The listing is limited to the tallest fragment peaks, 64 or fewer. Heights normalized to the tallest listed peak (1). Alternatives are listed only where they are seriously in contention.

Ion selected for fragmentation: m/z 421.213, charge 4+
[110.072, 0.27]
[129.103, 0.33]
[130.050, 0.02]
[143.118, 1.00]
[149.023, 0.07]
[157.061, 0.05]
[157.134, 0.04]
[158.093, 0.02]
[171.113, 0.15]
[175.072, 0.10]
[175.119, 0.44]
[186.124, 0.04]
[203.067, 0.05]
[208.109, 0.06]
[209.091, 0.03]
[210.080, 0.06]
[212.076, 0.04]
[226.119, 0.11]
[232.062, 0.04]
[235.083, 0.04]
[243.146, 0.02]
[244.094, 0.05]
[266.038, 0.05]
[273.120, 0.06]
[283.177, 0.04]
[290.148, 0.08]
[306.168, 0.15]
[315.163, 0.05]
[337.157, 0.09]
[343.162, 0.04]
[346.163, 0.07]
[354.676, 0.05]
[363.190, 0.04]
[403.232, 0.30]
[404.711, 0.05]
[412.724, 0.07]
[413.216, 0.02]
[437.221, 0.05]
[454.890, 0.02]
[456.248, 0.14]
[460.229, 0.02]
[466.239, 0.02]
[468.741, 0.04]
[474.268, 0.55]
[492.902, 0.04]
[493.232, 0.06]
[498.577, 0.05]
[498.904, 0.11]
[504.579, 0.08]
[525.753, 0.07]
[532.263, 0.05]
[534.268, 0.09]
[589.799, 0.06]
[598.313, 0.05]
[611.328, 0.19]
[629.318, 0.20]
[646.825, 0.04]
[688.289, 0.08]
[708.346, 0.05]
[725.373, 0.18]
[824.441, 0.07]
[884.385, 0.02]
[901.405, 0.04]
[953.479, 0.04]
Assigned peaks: [(175.119, "y1 +R"), (290.148, "y2 +D"), (403.232, "y3 +I"), (474.268, "y4 +A"), (611.328, "y5 +H"), (306.168, "y5^2+"), (725.373, "y6 +N"), (363.190, "y6^2+"), (824.441, "y7 +V"), (412.724, "y7^2+"), (953.479, "y8 +E"), (534.268, "y9^2+ +N"), (598.313, "y10^2+ +K"), (466.239, "y12^3+ +SN"), (504.579, "y13^3+ +D"), (171.113, "b2 +GL"), (158.093, "y1-NH3"), (273.120, "y2-NH3"), (708.346, "y6-NH3"), (354.676, "y6-NH3^2+"), (525.753, "y9-NH3^2+"), (589.799, "y10-NH3^2+"), (646.825, "y11-NH3^2+"), (143.118, "a2"), (175.072, "DS-CO internal"), (203.067, "DS internal"), (243.146, "NK internal"), (244.094, "NE internal"), (343.162, "NEV internal"), (110.072, "Imm-H")]
Likeliest peptide: GLDSNKNEVNHAIDR
Certainty: confident, 99%
Formula: C68H112N24O26 | Calculated monoisotopic mass: 1680.8180 Da | Intensity explained: 66% | Cleavages seen: 12 of 14

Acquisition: Taxonomy: Homo sapiens. Enzyme used for proteolysis: trypsin. Method used for fragmentation: HCD.